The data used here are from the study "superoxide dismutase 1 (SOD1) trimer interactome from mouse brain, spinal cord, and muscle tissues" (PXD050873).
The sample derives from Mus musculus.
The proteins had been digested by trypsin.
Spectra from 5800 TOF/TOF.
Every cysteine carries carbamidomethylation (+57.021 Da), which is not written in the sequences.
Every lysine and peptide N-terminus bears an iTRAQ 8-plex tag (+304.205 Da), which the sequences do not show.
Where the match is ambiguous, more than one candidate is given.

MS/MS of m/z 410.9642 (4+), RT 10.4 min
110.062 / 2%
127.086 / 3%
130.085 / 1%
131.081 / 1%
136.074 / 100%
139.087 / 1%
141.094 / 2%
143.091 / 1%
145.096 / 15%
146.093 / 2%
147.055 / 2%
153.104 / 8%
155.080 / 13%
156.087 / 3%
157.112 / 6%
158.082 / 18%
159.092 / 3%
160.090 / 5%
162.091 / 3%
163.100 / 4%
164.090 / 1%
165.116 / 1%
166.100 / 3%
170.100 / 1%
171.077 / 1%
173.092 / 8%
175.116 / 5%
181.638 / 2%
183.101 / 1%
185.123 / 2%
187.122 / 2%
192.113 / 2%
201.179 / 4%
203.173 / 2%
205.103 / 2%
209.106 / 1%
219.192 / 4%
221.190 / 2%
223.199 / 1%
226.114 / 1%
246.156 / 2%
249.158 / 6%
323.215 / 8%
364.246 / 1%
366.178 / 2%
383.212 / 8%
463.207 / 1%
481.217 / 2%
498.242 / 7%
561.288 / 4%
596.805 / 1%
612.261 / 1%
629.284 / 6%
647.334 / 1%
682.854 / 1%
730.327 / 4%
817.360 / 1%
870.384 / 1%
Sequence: YLATASTMDHAR
Estimated probability: 99%
Mods: only the fixed ones
Formula: C63[13C]7H113N20[15N]O22S
Theoretical neutral mass: 1639.8295 Da
Backbone bonds with an ion: 7 of 11
Protein: Myelin basic protein (Mbp, P04370)
Location: 146-157
Organism: Mus musculus
Stretches of unproven order: Y1-A5
Labelled peaks: 136.074 Imm-Y, 145.096 int(AT-CO), 155.080 int(AT-H2O), 383.212 y3, 173.092 int(AT), 498.242 y4, 157.112 y1-H2O, 629.284 y5, 175.116 y1, 730.327 y6, 156.087 int(AT-H2O) M+1, 192.113 y3(2+), 481.217 y4-NH3, 246.156 y2, 870.384 y8-H2O, 612.261 y5-NH3, 817.360 y7, 209.106 int(HA)